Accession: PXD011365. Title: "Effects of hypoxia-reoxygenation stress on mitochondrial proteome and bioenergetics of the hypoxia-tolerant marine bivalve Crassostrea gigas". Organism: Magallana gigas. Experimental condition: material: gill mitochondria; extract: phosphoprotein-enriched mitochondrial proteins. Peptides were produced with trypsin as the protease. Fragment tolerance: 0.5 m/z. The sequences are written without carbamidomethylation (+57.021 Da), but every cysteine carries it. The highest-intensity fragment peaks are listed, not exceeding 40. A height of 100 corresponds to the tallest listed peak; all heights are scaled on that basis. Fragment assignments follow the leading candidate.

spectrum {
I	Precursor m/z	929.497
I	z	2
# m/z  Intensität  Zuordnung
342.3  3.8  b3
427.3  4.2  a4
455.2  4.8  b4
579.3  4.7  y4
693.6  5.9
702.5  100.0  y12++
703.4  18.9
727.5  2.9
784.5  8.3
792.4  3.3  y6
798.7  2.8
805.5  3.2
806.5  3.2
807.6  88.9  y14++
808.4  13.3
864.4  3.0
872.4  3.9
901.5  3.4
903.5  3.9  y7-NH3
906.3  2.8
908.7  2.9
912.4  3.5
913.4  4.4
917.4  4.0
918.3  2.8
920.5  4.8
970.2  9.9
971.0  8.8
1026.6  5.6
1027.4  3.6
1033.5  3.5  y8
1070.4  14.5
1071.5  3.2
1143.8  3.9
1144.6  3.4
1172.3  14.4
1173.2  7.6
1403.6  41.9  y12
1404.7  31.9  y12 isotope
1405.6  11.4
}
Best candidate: MLPIPGTDLQNVYQLR 99%
Modifications: none | Bonds covered: 6 of 15 | Observed mass: 1856.979 Da | Order not shown by the fragments: M1-L2, P5-D8, L9-Q10, N11-V12, Y13-R16